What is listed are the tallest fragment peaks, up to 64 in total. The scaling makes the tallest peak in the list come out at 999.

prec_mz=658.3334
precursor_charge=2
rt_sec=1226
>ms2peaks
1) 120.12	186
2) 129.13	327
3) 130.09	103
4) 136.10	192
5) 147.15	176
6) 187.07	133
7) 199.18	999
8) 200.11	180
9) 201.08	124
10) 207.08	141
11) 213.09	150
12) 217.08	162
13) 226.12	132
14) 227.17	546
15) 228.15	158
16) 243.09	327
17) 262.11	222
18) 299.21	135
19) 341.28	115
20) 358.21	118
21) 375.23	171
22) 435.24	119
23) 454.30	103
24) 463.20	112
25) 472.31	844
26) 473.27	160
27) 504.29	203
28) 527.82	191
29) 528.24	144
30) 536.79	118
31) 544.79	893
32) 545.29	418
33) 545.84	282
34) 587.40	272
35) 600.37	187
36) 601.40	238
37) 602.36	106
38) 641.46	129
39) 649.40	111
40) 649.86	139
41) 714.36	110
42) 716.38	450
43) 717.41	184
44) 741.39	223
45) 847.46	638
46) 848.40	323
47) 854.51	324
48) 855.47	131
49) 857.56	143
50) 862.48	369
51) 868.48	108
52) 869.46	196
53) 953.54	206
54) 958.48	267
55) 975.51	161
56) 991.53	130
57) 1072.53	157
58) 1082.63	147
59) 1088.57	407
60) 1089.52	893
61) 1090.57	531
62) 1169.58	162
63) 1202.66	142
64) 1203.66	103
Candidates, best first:
* ILNQMEDPIDK, probability 99%
Modified residues: none; Chemical formula: C56H94N14O20S; Bond coverage: 10 of 10; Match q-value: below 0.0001; From protein: Lipid-A-disaccharide synthase (Nmar_0093, A9A132); Position in protein: 325-335; Taxon: Nitrosopumilus maritimus; Stretches of unproven order: none
Assignments:
- a2, 199.18
- y9, 1089.52
- y4, 472.31
- y7, 847.46
- b2, 227.17
- y9 M+1, 1090.57
- y6, 716.38
- y9^2, 545.29
- y1-H2O, 129.13
- y7 M+1, 848.40
- y5, 587.40
- y8-NH3, 958.48
- y2, 262.11
- b5, 600.37
- y6 M+1, 717.41
- y1, 147.15
- y3, 375.23
- b10, 1169.58
- y8, 975.51
- y4 M+1, 473.27
- y9-NH3, 1072.53
- y10, 1202.66
- y3-NH3, 358.21
- b3, 341.28
- precursor-H2O^2, 649.40
- y10 M+1, 1203.66
- y4-H2O, 454.30

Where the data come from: The specimen is from Nitrosopumilus maritimus SCM1. Recorded for this sample: strain: SCM1; material: whole cells; medium: trace metal clean medium with 1 mM ammonia. Enzyme: trypsin. Run on Orbitrap Fusion. Fragment m/z values are accurate only to about 0.5.